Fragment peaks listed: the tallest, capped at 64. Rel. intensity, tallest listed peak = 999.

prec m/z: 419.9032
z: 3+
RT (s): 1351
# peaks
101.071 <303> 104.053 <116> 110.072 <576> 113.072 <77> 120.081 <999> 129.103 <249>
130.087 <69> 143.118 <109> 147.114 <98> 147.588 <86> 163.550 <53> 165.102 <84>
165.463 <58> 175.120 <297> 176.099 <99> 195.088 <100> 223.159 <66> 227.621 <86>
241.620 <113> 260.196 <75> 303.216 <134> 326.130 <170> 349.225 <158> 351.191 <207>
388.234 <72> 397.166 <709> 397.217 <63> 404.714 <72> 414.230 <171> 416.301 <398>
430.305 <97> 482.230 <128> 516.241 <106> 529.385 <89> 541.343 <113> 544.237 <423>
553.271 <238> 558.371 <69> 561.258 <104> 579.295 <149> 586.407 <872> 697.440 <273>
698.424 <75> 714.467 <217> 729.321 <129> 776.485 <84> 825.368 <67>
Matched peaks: y1 = 175.120 | y2 = 303.216 | y3 = 416.301 | y4 = 529.385 | y5 = 586.407 | y6 = 714.467 | b2 = 195.088 | b3 = 326.130 | b4 = 397.166 | b5 = 544.237 | b7 = 729.321 | y6-NH3 = 697.440 | y6-NH3^2 = 349.225 | b8-NH3 = 825.368 | a5 = 516.241 | p-NH3^3 = 414.230 | Imm-Q = 101.071 | Imm-M = 104.053 | Imm-H = 110.072 | Imm-F = 120.081
Proposed peptide: HGMAFQGLLKR
P(correct): 99%
Elemental formula: C56H92N18O13S; Calculated mass: 1256.6812 Da; Precursor error: +5.2 ppm; Explained intensity: 69%; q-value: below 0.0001; Residues the ladder does not order: H1-G2

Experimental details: Source species: Acididesulfobacillus acetoxydans. Sample details: strain: DSM 29876; material: cells; medium: anoxic basal medium with glycerol and yeast extract; time: mid-exponential phase; treatment: nitrate as electron acceptor (20 mM nitrate). Peptides were produced with trypsin as the protease. Measured on Orbitrap Exploris 480 (HCD).